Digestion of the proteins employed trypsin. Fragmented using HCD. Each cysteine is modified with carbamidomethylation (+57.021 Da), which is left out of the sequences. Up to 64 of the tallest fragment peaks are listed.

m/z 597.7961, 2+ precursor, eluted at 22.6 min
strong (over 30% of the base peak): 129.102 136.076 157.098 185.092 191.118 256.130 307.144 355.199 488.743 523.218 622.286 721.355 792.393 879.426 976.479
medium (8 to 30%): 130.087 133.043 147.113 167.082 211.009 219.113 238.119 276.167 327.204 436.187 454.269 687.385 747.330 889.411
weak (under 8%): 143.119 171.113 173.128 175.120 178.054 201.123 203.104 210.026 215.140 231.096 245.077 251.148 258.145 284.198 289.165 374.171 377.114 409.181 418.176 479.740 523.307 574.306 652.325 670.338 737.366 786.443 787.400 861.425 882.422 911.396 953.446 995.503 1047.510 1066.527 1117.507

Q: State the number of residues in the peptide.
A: Residue count: 11.

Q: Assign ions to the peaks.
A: 129.102 is y1-H2O, 130.087 is y1-NH3, 133.043 is C(cam) immonium, 143.119 is internal AV-CO, 147.113 is y1, 157.098 is internal PS-CO, 167.082 is internal PS-H2O, 171.113 is internal AV, 185.092 is internal PS, 191.118 is a2, 219.113 is b2, 238.119 is internal APS-H2O, 256.130 is internal APS, 258.145 is internal SAV, 307.144 is y2, 355.199 is internal PSAV, 377.114 is internal SEC, 418.176 is y3-H2O, 436.187 is y3, 454.269 is internal PSAVV, 479.740 is y9-H2O^2, 488.743 is y9^2, 523.218 is y4, 622.286 is y5, 721.355 is y6, 792.393 is y7, 879.426 is y8, 976.479 is y9, 1047.510 is y10

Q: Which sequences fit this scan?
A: FAPSAVVSECK (99%)

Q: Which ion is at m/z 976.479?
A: The peak at m/z 976.479 comes from y9, that is, the last 9 residues (PSAVVSECK), charge 1+.

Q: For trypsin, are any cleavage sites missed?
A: Count: 0.

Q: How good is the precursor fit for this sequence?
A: The m/z should be 597.7948 in theory, so the error is +2.2 ppm.